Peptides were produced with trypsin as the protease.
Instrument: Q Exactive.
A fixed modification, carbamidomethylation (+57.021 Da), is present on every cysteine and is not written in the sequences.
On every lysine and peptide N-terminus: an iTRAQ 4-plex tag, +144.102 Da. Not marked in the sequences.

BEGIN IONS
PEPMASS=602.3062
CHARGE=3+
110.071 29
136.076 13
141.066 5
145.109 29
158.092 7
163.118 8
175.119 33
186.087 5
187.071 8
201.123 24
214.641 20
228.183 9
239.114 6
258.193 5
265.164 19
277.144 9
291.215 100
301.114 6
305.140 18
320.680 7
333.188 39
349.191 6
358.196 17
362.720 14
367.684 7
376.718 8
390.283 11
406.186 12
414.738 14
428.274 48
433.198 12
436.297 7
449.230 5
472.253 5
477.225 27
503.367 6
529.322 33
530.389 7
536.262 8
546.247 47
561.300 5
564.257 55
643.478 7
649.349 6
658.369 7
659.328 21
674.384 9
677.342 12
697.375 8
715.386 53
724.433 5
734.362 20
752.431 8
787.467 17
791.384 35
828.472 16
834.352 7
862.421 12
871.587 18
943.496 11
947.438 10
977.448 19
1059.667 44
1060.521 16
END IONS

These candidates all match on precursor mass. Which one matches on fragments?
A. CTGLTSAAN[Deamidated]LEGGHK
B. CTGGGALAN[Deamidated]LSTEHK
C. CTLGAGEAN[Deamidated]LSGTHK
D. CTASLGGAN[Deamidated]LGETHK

D.

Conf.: 99%
Labelled peaks:
* 110.071 = imm(H)
* 145.109 = intact tag
* 186.087 = int(GGA)
* 187.071 = int(AN[Deamidated])
* 201.123 = int(SL)
* 214.641 = y2++
* 239.114 = int(TH)
* 265.164 = y3++
* 277.144 = a1
* 291.215 = y1
* 301.114 = int(GGAN[Deamidated])
* 305.140 = b1
* 320.680 = y4-H2O++
* 349.191 = y5-H2O++
* 358.196 = y5++
* 406.186 = b2
* 414.738 = y6++
* 428.274 = y2
* 449.230 = a3
* 472.253 = y7++
* 477.225 = b3
* 529.322 = y3
* 536.262 = a4
* 546.247 = b4-H2O
* 564.257 = b4
* 649.349 = a5
* 658.369 = y4
* 659.328 = b5-H2O
* 677.342 = b5
* 697.375 = y5-H2O
* 715.386 = y5
* 734.362 = b6
* 791.384 = b7
* 828.472 = y6
* 862.421 = b8
* 943.496 = y7
* 977.448 = b9